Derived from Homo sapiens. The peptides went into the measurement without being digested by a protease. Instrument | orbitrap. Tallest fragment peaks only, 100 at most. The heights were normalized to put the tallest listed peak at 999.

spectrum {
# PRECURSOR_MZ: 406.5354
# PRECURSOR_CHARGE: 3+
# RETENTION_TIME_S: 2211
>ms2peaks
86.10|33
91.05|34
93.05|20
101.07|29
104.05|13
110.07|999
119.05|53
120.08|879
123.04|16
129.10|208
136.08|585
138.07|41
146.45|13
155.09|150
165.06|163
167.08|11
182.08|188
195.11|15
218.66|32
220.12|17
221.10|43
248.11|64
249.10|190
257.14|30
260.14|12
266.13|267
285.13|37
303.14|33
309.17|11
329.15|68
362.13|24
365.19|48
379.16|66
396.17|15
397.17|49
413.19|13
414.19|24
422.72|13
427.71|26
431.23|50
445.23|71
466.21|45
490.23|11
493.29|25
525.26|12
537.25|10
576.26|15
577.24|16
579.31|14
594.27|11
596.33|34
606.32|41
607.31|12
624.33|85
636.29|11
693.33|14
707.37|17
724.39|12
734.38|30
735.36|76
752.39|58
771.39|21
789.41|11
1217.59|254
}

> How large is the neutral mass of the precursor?
Neutral mass: 1216.584 Da; formula: (m/z − 1.00728) × 3.

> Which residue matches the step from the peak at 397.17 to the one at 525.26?
Peak-to-peak difference 128.09; matches lysine (K), residue mass 128.09.

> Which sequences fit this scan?
HQMKVQHFY (prob. 99%)

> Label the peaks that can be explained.
* 101.07 = imm. Q
* 104.05 = imm. M
* 110.07 = imm. H
* 120.08 = imm. F
* 136.08 = imm. Y
* 182.08 = y1
* 248.11 = b2-H2O
* 249.10 = b2-NH3
* 257.14 = internal-HF-CO
* 260.14 = internal-MK
* 266.13 = b2
* 285.13 = internal-HF
* 329.15 = y2
* 365.19 = internal-VQH
* 379.16 = b3-H2O
* 397.17 = b3
* 413.19 = internal-QHF
* 445.23 = b7++
* 466.21 = y3
* 493.29 = internal-KVQH
* 525.26 = b4
* 576.26 = y4-H2O
* 577.24 = y4-NH3
* 594.27 = y4
* 596.33 = a5
* 606.32 = b5-H2O
* 607.31 = b5-NH3
* 624.33 = b5
* 693.33 = y5
* 724.39 = a6
* 734.38 = b6-H2O
* 735.36 = b6-NH3
* 752.39 = b6
* 1217.59 = precursor